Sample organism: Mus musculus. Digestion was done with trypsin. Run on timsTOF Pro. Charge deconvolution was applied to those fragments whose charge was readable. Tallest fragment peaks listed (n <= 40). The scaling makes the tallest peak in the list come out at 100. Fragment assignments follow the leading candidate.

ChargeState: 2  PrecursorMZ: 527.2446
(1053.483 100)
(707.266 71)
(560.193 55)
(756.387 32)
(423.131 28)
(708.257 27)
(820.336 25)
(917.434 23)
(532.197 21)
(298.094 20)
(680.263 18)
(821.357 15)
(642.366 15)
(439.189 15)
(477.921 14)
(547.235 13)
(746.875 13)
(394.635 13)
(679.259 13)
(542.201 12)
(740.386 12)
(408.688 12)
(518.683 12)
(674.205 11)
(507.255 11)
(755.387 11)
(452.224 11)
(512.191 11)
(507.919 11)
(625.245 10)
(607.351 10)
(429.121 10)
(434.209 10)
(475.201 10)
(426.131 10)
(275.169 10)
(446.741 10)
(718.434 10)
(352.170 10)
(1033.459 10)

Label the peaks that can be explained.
[(756.387, "y6"), (298.094, "b2 +HC[+57.0215]"), (560.193, "b4 +DF"), (707.266, "b5 +F"), (820.336, "b6 +I"), (532.197, "a4"), (679.259, "a5"), (423.131, "internal C[+57.0215]DF")]

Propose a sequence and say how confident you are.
{"HC[+57.0215]DFFISK": "95%"}

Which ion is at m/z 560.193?
What appears at m/z 560.193 is b4, namely the first 4 residues (HCDF), charge 1+.

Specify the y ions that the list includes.
y6.